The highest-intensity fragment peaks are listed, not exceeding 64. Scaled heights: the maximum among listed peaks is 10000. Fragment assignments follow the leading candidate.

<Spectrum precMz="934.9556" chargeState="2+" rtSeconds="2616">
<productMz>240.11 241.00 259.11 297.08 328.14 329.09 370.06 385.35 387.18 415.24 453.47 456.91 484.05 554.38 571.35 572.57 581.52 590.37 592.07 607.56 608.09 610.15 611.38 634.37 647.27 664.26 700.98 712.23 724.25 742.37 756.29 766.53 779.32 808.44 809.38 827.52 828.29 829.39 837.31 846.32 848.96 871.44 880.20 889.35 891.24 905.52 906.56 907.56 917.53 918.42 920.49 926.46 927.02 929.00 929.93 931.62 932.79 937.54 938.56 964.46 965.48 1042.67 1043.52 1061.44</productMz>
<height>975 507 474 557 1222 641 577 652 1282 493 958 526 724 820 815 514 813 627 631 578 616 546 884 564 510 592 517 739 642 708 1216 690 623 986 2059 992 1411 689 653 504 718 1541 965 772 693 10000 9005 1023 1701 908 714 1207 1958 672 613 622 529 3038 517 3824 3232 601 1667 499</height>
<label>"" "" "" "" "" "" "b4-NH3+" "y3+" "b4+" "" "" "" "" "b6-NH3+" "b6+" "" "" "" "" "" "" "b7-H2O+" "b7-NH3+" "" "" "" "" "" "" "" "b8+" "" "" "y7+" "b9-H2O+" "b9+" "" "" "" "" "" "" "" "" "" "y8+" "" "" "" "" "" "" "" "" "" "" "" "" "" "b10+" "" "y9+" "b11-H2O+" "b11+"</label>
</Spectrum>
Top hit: [Gln->pyro-Glu]-QSMGPSGQAHPPPQTLPR
Conf.: 0.90
Chemical formula: C80H125N25O25S; Monoisotopic mass: 1867.8999 Da; Explained intensity: 35%; Backbone bonds with an ion: 7 of 17; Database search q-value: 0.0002; Measured neutral mass: 1867.897 Da; Stretches of unproven order: Q1-G4, P5-S6, G7-Q8, P12-T15, L16-R18

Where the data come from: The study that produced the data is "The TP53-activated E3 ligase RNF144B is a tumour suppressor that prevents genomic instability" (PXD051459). Sample species: Mus musculus. Conditions of this sample: material: oncogene-expressing (E1A, HRas G12V) mouse embryonic fibroblasts; genotype: Rnf144b knockdown (shRNA); medium: DMEM with 10% FBS. The peptides result from digestion with trypsin. Instrument = Orbitrap Eclipse; fragmentation = HCD. Fragment masses are of low resolution, good to about 0.5 m/z.